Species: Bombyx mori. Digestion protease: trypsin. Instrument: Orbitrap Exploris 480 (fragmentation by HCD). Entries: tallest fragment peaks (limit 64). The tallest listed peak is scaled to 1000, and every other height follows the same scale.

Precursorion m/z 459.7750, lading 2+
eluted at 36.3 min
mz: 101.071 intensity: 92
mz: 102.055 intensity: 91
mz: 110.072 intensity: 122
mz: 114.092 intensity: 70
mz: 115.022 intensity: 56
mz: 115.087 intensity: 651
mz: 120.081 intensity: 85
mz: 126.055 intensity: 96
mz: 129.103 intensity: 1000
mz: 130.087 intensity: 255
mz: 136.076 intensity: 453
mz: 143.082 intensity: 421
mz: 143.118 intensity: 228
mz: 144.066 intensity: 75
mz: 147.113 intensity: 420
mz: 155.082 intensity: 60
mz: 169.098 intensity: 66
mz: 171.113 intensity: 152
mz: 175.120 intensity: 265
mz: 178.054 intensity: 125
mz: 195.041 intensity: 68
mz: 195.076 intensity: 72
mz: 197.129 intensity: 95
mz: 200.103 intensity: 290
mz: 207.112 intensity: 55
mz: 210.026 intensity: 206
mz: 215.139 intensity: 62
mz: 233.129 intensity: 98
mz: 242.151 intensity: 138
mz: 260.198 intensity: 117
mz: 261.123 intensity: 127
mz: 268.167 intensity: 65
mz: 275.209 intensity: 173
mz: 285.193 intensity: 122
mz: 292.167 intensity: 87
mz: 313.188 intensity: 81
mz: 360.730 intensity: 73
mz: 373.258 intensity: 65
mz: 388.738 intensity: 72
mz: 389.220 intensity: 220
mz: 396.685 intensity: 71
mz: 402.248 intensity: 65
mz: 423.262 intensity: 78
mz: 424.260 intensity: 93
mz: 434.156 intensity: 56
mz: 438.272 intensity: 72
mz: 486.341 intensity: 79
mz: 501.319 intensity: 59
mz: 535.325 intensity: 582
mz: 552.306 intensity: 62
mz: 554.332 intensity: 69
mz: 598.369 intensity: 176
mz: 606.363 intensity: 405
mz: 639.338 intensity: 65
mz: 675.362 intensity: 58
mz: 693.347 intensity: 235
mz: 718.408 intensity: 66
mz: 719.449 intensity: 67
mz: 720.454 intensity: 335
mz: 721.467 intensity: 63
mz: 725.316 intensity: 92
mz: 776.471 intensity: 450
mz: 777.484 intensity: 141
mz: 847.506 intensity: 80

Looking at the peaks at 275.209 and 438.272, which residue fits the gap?
The observed gap, 163.063, agrees with the residue mass of tyrosine (Y), 163.063.

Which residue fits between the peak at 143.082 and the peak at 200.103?
The peaks are 57.021 apart, matching glycine (G) with residue mass 57.021.

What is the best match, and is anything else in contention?
1) AAGLAPYKK 99%

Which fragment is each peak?
y1-H2O (129.103) | a2 (115.087) | y4 (535.325) | Imm-Y (136.076) | y7 (776.471) | b2 (143.082) | y1 (147.113) | y5 (606.363) | b3 (200.103) | y1-NH3 (130.087) | internal GL-CO (143.118) | internal PYK (389.220) | y2 (275.209) | internal GL (171.113) | internal AGL (242.151) | internal PY (261.123) | a4 (285.193) | internal PY-CO (233.129) | y8²⁺ (424.260) | internal YK (292.167) | b4 (313.188) | y8 (847.506) | y7²⁺ (388.738) | y3 (438.272) | y6 (719.449) | internal AP (169.098) | y4²⁺ (268.167)